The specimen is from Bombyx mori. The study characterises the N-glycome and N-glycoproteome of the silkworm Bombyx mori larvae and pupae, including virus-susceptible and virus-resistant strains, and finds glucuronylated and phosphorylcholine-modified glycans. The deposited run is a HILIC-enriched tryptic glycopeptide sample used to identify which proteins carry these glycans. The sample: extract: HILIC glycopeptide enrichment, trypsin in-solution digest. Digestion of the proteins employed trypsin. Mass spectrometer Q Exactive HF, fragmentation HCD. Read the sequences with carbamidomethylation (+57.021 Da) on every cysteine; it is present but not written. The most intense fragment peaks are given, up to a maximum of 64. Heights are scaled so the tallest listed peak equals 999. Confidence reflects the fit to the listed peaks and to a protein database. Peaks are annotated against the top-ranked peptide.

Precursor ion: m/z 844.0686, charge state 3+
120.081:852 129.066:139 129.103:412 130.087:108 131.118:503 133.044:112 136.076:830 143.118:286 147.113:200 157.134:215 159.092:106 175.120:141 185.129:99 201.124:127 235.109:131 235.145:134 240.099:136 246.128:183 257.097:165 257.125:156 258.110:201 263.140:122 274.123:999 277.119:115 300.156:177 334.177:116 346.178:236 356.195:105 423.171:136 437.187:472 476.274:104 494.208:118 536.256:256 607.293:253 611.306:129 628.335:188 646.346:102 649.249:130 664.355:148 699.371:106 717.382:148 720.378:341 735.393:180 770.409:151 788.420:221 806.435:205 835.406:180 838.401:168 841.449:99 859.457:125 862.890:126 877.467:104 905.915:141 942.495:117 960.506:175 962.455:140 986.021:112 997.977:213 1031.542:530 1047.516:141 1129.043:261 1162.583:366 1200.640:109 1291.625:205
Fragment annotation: y1+ +K = 147.11, y4+ +SLE = 476.27, y6+ +ST[Dehydrated] = 646.35, y7+ +A = 717.38, y8+ +A = 788.42, y9+ +A = 859.46, y10+ +T = 960.51, y11+ +A = 1031.54, y12+ +M = 1162.58, y13+ +E = 1291.63, y17++ = 905.92, y18++ +L = 962.46, y19++ +A = 997.98, y20++ +V = 1047.52, y21++ +Y = 1129.04, b2+ +LC = 274.12, b3+ +Y = 437.19, b4+ +V = 536.26, b5+ +A = 607.29, b6+ +L = 720.38, b7+ +D = 835.41, y1-H2O+ = 129.10, y1-NH3+ = 130.09, y6-H2O+ = 628.34, y7-H2O+ = 699.37, y8-H2O+ = 770.41, y9-H2O+ = 841.45, y10-H2O+ = 942.50, a2+ = 246.13, prec-NH3+++ = 838.40, int. AL-CO = 157.13, int. AL = 185.13, int. SL = 201.12, int. YV-CO = 235.15, int. EQ-H2O = 240.10, int. EQ = 258.11, int. YV = 263.14, int. FE = 277.12, int. ALD = 300.16, int. YVA = 334.18, int. CYV = 423.17, int. CYVA = 494.21, immonium F = 120.08, immonium C(cam) = 133.04, immonium Y = 136.08
Putative peptide: LCYVALDFEQEMATAAAST[Dehydrated]SLEK [40%]; alternatively LCYVALDFEQEMAT[Dehydrated]AAASTSLEK [30%]; alternatively LCYVALDFEQEMATAAAS[Dehydrated]TSLEK [5%]
The site of the modification is ambiguous.
Precursor neutral mass: 2529.184 Da